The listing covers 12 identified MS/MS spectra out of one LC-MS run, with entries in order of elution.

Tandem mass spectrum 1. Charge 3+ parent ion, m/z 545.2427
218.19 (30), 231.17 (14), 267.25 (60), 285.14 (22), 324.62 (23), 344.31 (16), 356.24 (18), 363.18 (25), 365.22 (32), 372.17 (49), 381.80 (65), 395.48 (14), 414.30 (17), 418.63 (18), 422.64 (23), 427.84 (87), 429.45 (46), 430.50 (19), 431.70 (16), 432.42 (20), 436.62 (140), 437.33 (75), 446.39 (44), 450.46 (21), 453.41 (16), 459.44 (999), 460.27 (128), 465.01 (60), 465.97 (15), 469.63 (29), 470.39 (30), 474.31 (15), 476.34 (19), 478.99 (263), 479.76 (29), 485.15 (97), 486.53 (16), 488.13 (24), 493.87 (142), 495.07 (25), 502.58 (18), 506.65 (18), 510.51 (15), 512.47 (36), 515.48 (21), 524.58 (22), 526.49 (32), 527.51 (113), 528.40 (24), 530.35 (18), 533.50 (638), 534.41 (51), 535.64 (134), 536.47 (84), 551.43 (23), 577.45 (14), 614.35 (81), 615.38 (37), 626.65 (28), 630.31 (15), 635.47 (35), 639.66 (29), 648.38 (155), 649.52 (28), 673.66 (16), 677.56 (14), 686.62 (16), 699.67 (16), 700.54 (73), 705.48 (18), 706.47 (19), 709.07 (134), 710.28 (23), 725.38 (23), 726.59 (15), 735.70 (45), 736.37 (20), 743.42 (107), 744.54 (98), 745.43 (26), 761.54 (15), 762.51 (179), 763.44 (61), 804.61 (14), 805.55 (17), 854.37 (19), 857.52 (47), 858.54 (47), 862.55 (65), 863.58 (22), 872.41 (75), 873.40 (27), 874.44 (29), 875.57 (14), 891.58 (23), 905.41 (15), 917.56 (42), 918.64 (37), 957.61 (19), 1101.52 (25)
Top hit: FHAEEEENDPAFAK
Chance of being right: 99%
Modified residues: none
Monoisotopic mass: 1632.7056 Da
Precursor error: +0.4 ppm
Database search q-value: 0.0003
Ions assigned:
218.19  y2
285.14  b2
365.22  y3
381.80  y7^2
427.84  b7-18^2
436.62  b7^2
446.39  y8^2
493.87  b8^2
533.50  y5
534.41  y5 iso1
551.43  b9^2
614.35  b5
615.38  b5 iso1
635.47  b11^2
648.38  y6
649.52  y6 iso1
709.07  b12^2
725.38  b6-18
743.42  b6
762.51  y7
763.44  y7 iso1
872.41  b7
873.40  b7 iso1
891.58  y8
1101.52  b9

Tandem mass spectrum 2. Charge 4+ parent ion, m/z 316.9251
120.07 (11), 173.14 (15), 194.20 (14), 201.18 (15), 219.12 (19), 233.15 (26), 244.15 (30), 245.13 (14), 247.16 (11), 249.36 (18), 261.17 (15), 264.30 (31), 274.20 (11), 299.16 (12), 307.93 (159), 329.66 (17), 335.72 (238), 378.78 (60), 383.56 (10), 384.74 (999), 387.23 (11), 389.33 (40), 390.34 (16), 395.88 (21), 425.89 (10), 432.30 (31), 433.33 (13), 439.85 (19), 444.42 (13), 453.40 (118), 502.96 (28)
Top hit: IFVDHEHLVR
Chance of being right: 99%
Modified residues: none
Monoisotopic mass: 1263.6724 Da
Precursor error: -0.9 ppm
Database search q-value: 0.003
Ions assigned:
233.15  a2
264.30  y6^3
335.72  y8^3
384.74  y9^3
395.88  y6^2
453.40  y7^2
502.96  y8^2

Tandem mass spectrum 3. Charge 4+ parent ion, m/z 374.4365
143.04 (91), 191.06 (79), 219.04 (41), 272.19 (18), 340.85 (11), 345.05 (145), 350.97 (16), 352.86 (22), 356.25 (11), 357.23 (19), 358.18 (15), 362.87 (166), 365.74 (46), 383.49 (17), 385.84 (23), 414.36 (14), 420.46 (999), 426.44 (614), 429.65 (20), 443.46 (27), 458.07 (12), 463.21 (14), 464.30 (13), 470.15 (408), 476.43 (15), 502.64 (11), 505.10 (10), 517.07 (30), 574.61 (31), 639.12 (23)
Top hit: SMEDFDKLEKPR
Chance of being right: 99%
Modified residues: none
Monoisotopic mass: 1493.7184 Da
Precursor error: -1.0 ppm
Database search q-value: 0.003
Ions assigned:
191.06  a2
219.04  b2
345.05  y8^3
362.87  b6^2
385.84  y6^2
420.46  y10-18^3
426.44  y10^3
443.46  y7^2
470.15  y11^3
517.07  y8^2
574.61  y9^2
639.12  y10^2

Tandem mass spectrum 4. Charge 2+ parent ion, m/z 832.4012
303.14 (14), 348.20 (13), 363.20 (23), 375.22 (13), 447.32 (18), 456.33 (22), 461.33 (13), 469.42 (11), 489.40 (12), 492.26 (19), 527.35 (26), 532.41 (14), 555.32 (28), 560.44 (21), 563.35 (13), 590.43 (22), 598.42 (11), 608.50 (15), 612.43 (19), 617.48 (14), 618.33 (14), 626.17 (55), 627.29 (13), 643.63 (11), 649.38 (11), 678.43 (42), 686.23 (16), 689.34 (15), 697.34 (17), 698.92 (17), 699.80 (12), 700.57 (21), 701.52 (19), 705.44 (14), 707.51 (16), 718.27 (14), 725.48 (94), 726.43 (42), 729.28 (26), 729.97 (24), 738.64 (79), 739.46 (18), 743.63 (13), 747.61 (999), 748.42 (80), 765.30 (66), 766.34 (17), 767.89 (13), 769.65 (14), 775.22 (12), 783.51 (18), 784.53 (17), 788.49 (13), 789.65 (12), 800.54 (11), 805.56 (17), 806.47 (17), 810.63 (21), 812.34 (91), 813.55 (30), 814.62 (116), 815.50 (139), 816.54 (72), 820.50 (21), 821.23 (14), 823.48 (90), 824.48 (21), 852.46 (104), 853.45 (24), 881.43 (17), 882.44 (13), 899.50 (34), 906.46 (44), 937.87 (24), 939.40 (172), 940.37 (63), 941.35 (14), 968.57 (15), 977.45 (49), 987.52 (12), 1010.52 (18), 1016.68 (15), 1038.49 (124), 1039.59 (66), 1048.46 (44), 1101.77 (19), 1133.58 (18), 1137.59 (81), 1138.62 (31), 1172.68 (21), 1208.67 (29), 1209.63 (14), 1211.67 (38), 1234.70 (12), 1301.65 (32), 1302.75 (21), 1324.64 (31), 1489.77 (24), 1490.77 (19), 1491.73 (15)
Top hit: GIPSTAVVSSSDAEGMR
Chance of being right: 99%
Modified residues: none
Monoisotopic mass: 1662.7883 Da
Precursor error: -0.3 ppm
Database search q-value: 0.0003
Ions assigned:
363.20  y3
456.33  b5
527.35  b6
678.43  y6
725.48  b8
726.43  b8 iso1
747.61  y15^2
765.30  y7
766.34  y7 iso1
812.34  b9
823.48  precursor-18^2
852.46  y8
853.45  y8 iso1
899.50  b10
939.40  y9
940.37  y9 iso1
1038.49  y10
1039.59  y10 iso1
1137.59  y11
1138.62  y11 iso1
1172.68  b13
1208.67  y12
1209.63  y12 iso1
1301.65  b14
1302.75  b14 iso1
1489.77  b16
1490.77  b16 iso1

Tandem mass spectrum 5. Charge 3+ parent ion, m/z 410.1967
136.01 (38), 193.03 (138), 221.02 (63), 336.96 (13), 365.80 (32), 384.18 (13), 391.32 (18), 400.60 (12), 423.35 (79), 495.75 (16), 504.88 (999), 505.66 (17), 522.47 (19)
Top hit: GYYDGLTFHR
Chance of being right: 90%
Modified residues: none
Monoisotopic mass: 1227.5673 Da
Precursor error: +0.8 ppm
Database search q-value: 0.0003
Ions assigned:
136.01  imm Y
193.03  a2
221.02  b2
365.80  y6^2
423.35  y7^2
504.88  y8^2

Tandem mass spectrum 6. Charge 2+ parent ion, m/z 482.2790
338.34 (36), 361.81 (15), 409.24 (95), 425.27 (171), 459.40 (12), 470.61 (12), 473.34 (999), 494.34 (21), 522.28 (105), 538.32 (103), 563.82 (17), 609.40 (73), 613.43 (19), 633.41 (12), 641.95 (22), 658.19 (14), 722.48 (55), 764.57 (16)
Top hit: QLLAIYDK
Chance of being right: 99%
Modified residues: none
Monoisotopic mass: 962.5437 Da
Precursor error: -0.2 ppm
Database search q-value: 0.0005
Ions assigned:
338.34  b3-17
409.24  b4-17 or y7-18^2
425.27  y3
473.34  precursor-18^2
522.28  b5-17
538.32  y4
609.40  y5
722.48  y6

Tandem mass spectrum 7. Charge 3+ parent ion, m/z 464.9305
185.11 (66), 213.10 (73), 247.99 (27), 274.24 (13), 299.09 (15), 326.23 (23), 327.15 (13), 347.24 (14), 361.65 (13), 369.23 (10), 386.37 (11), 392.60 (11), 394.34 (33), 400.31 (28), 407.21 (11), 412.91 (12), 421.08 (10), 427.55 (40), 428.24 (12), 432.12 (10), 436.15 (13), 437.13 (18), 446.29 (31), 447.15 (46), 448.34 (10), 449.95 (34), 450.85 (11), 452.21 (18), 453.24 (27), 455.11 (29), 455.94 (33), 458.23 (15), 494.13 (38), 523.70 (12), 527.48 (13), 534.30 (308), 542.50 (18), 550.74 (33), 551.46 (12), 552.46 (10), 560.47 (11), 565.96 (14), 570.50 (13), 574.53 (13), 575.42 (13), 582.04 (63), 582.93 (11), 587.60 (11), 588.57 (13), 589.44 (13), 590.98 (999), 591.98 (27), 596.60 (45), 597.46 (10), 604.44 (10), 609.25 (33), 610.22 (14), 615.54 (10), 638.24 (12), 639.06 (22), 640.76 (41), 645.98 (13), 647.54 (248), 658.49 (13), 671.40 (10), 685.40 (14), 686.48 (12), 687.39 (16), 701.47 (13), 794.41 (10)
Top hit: VLNKTDLDFISK
Chance of being right: 99%
Modified residues: none
Monoisotopic mass: 1391.7660 Da
Precursor error: +2.6 ppm
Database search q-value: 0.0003
Ions assigned:
185.11  a2
213.10  b2
455.11  b4
494.13  y4
590.98  y10^2
609.25  y5
610.22  y5 iso1
647.54  y11^2

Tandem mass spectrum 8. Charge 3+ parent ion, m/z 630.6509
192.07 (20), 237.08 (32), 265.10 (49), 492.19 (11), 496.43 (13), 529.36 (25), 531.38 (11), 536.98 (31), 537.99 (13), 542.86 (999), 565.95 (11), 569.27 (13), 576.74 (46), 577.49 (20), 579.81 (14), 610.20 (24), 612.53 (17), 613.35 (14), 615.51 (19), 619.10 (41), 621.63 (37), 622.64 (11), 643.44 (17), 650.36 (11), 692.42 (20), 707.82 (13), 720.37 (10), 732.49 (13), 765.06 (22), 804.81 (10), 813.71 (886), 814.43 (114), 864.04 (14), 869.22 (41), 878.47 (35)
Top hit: YTPNFDTGDHVVVINAK
Chance of being right: 90%
Modified residues: none
Monoisotopic mass: 1888.9319 Da
Precursor error: -0.6 ppm
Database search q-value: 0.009
Ions assigned:
237.08  a2
265.10  b2
542.86  y15^3
765.06  y14^2
813.71  y15^2
878.47  b8-18

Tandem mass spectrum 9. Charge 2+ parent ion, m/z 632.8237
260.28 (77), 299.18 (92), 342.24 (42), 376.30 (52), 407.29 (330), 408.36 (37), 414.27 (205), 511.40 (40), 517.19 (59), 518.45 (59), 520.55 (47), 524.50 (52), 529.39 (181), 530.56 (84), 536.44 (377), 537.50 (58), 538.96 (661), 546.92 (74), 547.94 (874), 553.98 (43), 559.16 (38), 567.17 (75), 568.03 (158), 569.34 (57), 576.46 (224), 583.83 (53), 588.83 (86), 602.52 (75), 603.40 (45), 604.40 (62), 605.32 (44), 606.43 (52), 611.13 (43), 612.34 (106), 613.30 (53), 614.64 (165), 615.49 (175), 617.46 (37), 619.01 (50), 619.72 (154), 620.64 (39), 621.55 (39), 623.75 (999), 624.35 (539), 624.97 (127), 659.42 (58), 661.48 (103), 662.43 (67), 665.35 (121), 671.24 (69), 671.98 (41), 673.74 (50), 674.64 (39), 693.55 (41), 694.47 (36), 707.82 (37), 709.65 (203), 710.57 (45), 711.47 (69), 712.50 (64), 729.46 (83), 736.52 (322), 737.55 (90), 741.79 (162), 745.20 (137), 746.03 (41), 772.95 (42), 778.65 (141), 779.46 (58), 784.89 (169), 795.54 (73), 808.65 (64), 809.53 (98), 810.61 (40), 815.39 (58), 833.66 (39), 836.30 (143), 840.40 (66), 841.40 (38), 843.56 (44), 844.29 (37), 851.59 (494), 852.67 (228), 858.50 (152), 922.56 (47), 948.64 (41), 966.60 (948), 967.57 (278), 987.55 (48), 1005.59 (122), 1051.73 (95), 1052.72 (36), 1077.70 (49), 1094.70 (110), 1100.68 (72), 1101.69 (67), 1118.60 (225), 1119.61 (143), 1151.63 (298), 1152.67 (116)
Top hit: LGQDDTVEFIK
Chance of being right: 99%
Modified residues: none
Monoisotopic mass: 1263.6347 Da
Precursor error: -1.5 ppm
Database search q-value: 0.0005
Ions assigned:
260.28  y2
299.18  b3
407.29  y3
408.36  y3 iso1
414.27  b4
511.40  b5-18
518.45  y4-18
529.39  b5
530.56  b5 iso1
536.44  y4
537.50  y4 iso1
538.96  y9-18^2
547.94  y9^2
576.46  y10^2
612.34  b6-18
617.46  y5-18
623.75  precursor-18^2
711.47  b7-18
729.46  b7
736.52  y6
737.55  y6 iso1
840.40  b8-18
851.59  y7
852.67  y7 iso1
858.50  b8
948.64  y8-18
966.60  y8
967.57  y8 iso1
987.55  b9-18
1005.59  b9
1077.70  y9-17
1094.70  y9
1100.68  b10-18
1118.60  b10
1119.61  b10 iso1
1151.63  y10
1152.67  y10 iso1

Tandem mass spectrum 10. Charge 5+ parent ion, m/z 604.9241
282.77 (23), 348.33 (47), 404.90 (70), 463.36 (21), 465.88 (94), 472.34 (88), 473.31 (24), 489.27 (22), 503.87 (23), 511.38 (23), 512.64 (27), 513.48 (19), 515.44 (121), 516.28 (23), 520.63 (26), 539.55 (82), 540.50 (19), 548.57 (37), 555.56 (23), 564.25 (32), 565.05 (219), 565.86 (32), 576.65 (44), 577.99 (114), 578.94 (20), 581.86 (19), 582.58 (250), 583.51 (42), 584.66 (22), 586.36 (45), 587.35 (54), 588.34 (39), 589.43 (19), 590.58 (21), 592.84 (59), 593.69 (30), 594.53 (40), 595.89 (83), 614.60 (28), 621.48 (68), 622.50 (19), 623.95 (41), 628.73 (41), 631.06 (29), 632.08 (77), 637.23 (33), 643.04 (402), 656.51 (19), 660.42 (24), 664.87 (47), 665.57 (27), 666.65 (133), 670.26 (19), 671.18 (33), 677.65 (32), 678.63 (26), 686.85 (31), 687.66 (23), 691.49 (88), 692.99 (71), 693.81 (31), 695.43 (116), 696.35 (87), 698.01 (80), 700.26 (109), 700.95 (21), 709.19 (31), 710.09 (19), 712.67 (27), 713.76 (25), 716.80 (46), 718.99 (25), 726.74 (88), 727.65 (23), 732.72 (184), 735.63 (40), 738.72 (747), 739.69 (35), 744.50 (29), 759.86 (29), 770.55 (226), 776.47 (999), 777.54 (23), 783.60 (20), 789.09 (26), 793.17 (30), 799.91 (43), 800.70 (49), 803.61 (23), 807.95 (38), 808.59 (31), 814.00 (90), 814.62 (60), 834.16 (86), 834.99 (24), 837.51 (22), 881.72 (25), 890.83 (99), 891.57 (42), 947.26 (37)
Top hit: IGAPATAIIDTAGAEKADLIVVGSHGESGATK
Chance of being right: 99%
Modified residues: none
Monoisotopic mass: 3019.5826 Da
Precursor error: +0.5 ppm
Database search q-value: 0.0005
Ions assigned:
465.88  y10^2
511.38  b6
515.44  y11^2
565.05  y12^2
643.04  y20^3
666.65  y21^3
695.43  b8
700.26  y22^3
738.72  y23^3
776.47  b17^2
808.59  b9
814.00  y25^3
834.16  b18^2

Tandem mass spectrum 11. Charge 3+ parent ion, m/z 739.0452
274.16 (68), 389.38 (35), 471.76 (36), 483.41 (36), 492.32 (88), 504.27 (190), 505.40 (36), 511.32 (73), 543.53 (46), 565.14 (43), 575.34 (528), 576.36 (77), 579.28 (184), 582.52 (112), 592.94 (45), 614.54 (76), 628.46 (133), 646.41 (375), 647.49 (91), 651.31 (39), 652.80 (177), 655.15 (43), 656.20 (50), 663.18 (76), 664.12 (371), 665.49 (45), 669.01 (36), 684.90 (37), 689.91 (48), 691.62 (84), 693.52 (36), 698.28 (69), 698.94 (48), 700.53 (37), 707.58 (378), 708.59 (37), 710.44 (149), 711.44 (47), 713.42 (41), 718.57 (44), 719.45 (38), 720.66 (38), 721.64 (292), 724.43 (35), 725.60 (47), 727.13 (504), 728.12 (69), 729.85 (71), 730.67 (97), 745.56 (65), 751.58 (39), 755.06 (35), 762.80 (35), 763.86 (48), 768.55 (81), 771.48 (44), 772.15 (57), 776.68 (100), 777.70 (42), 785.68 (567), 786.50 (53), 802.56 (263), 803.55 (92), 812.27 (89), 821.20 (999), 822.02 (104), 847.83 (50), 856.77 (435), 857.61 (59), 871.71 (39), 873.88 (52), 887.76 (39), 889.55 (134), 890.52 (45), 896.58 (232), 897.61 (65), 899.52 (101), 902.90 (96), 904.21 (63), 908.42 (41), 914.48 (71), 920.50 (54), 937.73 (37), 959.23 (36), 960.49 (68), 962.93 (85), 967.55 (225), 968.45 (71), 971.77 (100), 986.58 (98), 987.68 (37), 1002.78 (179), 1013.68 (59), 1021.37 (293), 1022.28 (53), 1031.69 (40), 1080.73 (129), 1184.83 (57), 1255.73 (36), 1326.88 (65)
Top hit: DVTEEGIKNVVAASGVAADDVR
Chance of being right: 99%
Modified residues: none
Monoisotopic mass: 2214.1128 Da
Precursor error: +0.4 ppm
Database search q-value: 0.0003
Ions assigned:
389.38  y3
504.27  y4
505.40  y4 iso1
575.34  y5
576.36  y5 iso1
592.94  b11^2
628.46  b12^2 or y6-18
646.41  y6
647.49  y6 iso1
664.12  b13^2
707.58  b14^2
727.13  b15-18^2
745.56  y7
776.68  b16-18^2
785.68  b16^2
802.56  y8
803.55  y8 iso1
821.20  b17^2
856.77  b18^2
889.55  y9
890.52  y9 iso1
960.49  y10
971.77  b20^2
986.58  b9
987.68  b9 iso1
1021.37  b21^2
1031.69  y11
1184.83  b11
1255.73  b12

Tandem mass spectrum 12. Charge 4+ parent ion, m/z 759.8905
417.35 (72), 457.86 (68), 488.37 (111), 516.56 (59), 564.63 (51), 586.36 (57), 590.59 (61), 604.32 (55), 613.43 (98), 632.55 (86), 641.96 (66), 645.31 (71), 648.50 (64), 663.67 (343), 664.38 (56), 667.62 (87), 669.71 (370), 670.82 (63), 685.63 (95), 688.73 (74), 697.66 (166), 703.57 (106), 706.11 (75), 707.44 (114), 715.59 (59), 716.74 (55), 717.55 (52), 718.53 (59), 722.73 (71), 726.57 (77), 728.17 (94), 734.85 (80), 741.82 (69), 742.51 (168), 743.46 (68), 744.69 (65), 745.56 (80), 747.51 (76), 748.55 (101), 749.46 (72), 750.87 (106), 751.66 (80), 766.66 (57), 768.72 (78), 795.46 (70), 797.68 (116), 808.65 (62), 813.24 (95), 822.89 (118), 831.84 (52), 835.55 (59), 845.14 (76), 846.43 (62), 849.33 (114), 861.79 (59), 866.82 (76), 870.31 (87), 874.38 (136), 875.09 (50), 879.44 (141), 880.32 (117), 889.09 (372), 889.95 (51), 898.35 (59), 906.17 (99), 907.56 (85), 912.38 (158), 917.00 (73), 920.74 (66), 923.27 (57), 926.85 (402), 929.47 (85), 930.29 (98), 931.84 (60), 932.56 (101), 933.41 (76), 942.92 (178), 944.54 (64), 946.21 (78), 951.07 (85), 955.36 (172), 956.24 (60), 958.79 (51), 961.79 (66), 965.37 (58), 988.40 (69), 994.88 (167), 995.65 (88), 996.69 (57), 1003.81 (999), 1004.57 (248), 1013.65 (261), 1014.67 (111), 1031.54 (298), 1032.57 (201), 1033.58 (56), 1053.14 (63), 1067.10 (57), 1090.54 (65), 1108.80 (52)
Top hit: GIASVSMQTGVPVIFGVITADTM[+15.9949]EQAIER
Chance of being right: 90%
Modified residues: oxidation on M23
Monoisotopic mass: 3035.5308 Da
Precursor error: +0.7 ppm
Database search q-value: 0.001
Ions assigned:
417.35  y3
488.37  y4
745.56  y6
849.33  y15^2
874.38  y7-18
929.47  b19^2
932.56  b10
933.41  b10 iso1
955.36  y17^2
1003.81  y18^2
1013.65  b21-18^2 or b11-18
1031.54  b11
1032.57  b11 iso1

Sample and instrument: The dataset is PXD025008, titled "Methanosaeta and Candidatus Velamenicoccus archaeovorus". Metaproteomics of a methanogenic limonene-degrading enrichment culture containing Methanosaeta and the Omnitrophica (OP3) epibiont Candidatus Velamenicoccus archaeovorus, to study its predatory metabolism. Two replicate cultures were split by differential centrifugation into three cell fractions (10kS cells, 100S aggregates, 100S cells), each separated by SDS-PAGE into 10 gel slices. Differential ultracentrifugation (10 000 S and 100 S), protein extraction, SDS-PAGE with 10 slices per lane, in-gel trypsin digestion, C18 ZipTip cleanup, Easy-nLC II nano-HPLC with LTQ Orbitrap Velos MS/MS. Sample conditions: run type: fraction series; organism: Methanosaeta and Candidatus Velamenicoccus archaeovorus (enrichment culture); material: cells; medium: methanogenic medium with limonene as carbon source; fraction: gel slice 10. The peptides come from proteins digested with trypsin. Fragmentation was carried out by CID, with LTQ Orbitrap Velos as the instrument. Fragments were measured at unit resolution, so match them within 0.5 m/z.